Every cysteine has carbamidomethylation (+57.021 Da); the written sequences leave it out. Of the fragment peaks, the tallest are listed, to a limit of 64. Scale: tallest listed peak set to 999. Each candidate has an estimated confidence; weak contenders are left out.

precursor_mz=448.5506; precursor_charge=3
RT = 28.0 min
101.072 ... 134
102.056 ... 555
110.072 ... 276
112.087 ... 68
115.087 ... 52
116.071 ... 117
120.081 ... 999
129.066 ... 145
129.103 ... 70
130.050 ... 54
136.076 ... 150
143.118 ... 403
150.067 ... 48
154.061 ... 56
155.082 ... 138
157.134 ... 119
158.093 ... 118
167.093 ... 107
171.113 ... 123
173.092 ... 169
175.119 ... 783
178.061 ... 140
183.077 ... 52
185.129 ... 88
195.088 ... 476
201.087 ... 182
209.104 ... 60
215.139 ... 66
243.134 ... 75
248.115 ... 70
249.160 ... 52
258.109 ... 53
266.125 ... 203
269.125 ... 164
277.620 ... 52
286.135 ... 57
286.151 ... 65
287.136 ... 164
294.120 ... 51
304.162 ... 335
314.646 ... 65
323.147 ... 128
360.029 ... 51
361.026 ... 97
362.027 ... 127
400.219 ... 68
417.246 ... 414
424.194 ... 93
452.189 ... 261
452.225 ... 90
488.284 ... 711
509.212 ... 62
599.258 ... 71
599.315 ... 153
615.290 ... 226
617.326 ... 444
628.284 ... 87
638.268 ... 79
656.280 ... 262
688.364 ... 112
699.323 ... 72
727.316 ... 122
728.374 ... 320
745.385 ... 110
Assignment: GHAGEFGAEALER 99%
Mods: none
Chemical formula: C57H86N18O20
Theoretical neutral mass: 1342.6266 Da
Precursor error: +2.5 ppm
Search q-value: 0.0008
Cleavage: one end was not made by the enzyme
Peak identities: 175.119: y1, 304.162: y2, 417.246: y3, 488.284: y4, 617.326: y5, 688.364: y6, 745.385: y7, 195.088: b2, 266.125: b3, 323.147: b4, 452.189: b5, 599.258: b6, 656.280: b7, 727.316: b8, 158.093: y1-NH3, 286.151: y2-H2O, 287.136: y2-NH3, 400.219: y3-NH3, 599.315: y5-H2O, 248.115: b3-H2O, 638.268: b7-H2O, 167.093: a2, 424.194: a5, 628.284: a7, 699.323: a8, 101.072: int(AG-CO), 129.066: int(AG), 157.134: int(AL-CO), 173.092: int(AE-CO), 183.077: int(AE-H2O), 185.129: int(AL), 201.087: int(AE), 209.104: int(HA), 215.139: int(LE-CO), 243.134: int(LE), 258.109: int(AGE), 102.056: imm. E, 110.072: imm. H, 112.087: imm. R-NH3, 120.081: imm. F

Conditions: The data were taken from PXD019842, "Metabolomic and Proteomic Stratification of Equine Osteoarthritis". Material from Equus caballus was analysed. Recorded for this sample: material: synovial fluid; extract: native (no depletion). Digestion enzyme: trypsin. The instrument used was Q Exactive.